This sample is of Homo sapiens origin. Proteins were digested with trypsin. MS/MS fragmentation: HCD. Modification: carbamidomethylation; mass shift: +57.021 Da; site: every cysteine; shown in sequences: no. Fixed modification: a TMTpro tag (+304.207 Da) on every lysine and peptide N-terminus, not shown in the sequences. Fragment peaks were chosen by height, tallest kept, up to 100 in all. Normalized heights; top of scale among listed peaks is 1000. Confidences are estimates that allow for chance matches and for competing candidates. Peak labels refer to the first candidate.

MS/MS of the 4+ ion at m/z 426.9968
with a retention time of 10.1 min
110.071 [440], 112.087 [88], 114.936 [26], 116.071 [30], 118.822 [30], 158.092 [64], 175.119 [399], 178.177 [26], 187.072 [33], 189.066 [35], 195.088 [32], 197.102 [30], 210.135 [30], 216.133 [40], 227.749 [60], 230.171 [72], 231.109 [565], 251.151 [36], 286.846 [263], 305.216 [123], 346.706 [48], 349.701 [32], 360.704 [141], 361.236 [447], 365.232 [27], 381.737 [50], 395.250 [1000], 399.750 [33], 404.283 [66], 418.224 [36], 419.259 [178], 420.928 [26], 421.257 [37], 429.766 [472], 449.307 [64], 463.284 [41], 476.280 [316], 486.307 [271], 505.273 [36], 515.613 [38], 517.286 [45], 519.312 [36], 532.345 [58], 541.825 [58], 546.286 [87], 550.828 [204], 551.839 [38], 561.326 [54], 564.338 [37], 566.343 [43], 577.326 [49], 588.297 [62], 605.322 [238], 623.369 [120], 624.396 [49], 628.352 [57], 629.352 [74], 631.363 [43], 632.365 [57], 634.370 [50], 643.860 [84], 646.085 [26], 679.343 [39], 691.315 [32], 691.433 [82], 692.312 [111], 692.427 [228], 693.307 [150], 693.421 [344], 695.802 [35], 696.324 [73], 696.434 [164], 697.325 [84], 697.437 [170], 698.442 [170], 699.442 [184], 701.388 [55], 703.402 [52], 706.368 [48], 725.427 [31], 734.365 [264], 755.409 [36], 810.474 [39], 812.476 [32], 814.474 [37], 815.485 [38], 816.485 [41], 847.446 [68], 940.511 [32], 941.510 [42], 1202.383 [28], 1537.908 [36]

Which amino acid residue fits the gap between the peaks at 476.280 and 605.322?
Difference 129.042, in line with glutamate (E) (residue mass 129.043).

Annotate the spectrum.
175.119 y(1) +R; 361.236 y(4) 2+ +GGK; 429.766 y(5) 2+ +H; 286.846 y(5) 3+; 486.307 y(6) 2+ +L; 550.828 y(7) 2+ +E; 643.860 y(9) 2+ +GE; 419.259 b(1) +N; 476.280 b(2) +G; 605.322 b(3) +E; 734.365 b(4) +E; 847.446 b(5) +L; 158.092 y(1)-NH3; 421.257 y(5)-NH3 2+; 541.825 y(7)-H2O 2+; 588.297 b(3)-NH3; 577.326 a(3); 706.368 a(4); 110.071 imm H; 112.087 imm R-NH3; 305.216 whole tag

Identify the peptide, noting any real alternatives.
{"NGEELHGGKR": "confident"}

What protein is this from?
Vacuolar protein sorting-associated protein 35 (VPS35, Q96QK1), residues 686 to 695.